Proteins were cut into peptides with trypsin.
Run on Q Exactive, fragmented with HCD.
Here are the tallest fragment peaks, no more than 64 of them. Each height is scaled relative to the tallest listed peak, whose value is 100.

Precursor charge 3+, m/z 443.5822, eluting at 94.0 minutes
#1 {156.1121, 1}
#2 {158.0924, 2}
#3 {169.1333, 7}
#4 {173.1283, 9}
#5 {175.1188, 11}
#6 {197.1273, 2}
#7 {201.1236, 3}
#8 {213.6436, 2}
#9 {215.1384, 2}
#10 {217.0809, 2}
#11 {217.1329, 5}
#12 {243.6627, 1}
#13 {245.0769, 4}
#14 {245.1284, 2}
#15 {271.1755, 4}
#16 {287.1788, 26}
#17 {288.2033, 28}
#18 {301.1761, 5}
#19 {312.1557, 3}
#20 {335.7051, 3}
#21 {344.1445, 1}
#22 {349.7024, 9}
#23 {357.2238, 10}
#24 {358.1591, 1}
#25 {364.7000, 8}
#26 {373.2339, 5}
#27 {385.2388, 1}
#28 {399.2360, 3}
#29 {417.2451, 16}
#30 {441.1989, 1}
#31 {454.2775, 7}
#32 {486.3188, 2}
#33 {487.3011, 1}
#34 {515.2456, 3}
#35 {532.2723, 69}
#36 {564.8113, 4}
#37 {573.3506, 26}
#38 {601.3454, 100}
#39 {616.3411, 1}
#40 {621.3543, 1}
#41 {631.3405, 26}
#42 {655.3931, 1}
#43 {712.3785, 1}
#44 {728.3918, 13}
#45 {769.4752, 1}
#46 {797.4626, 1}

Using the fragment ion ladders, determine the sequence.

The precursor at m/z 443.5822 with charge 3+ has a neutral mass of 1327.725 Da.

We read the y series from the C-terminus, starting from water plus a proton (19.018):
y1 175.1188: +156.1010 = R
y2 288.2033: +113.0845 = L/I
y3 417.2451: +129.0418 = E
y4 532.2723: +115.0272 = D
y5 631.3405: +99.0682 = V
y6 728.3918: +97.0513 = P
Step from the last y ion to MH+: 600.34 = a stretch of undetermined residues

From a start of one proton (1.007), the b ions read from the N-terminal end:
b2 201.1236: +200.1163 = a mass that would fit L/I + S, or T + V
b3 357.2238: +156.1002 = R
b4 454.2775: +97.0537 = P
b5 601.3454: +147.0679 = F
b7 797.4626: +196.1172 = a mass that would fit P + V

Together the steps give {200.1163}RPFPVDELR, with each open stretch written as its mass. L = Leu or Ile.

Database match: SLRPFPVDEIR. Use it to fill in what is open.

- SL: calculated 200.116, observed 200.1163
Calculated mass 1327.725 Da; observed 1327.725 Da.

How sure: 99%
Peaks accounted for: b5 at 601.35; y4 at 532.27; y2 at 288.20; y5 at 631.34; a5 at 573.35; y3 at 417.25; y6 at 728.39; y1 at 175.12; b3 at 357.22; a2 at 173.13; b6++ at 349.70; y6++ at 364.70; PV-CO internal at 169.13; b4 at 454.28; PF-CO internal at 217.13; b5++ at 301.18; DE internal at 245.08; y2-NH3 at 271.18; y9++ at 564.81; b2 at 201.12; b7++ at 399.24; y4-NH3 at 515.25; PVD internal at 312.16; y1-NH3 at 158.09; PV internal at 197.13; PF internal at 245.13; DE-CO internal at 217.08; a7 at 769.48; y10++ at 621.35; VDE internal at 344.14; b7 at 797.46; PVDE internal at 441.20; DEI internal at 358.16